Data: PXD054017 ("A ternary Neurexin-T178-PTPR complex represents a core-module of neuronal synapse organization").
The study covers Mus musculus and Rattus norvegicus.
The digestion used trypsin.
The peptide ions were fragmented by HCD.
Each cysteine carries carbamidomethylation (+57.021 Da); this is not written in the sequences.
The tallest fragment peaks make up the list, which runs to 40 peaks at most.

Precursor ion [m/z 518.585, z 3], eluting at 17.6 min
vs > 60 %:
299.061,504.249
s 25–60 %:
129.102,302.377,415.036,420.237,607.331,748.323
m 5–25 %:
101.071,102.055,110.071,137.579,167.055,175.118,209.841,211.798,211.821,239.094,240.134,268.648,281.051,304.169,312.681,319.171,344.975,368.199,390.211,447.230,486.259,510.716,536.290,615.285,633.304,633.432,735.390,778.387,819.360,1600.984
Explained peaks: y(1) +R = 175.118 | y(3) +GS = 319.171 | y(4) +A = 390.211 | y(5) +G = 447.230 | y(6) +G = 504.249 | y(7) +E = 633.304 | y(8) +D = 748.323 | y(9) +A = 819.360 | b(4) = 536.290 | b(4)^2 = 268.648 | b(5) +A = 607.331 | b(5)^2 = 304.169 | b(6) +Q = 735.390 | b(6)^2 = 368.199 | y(7)-H2O = 615.285 | immonium Q = 101.071 | immonium E = 102.055 | immonium H = 110.071
Proposed peptide: RHLEAQADEGGAGSR (firm)
Theoretical neutral mass: 1552.7342 Da
Intensity explained: 44%
Cleavages seen: 10 of 14
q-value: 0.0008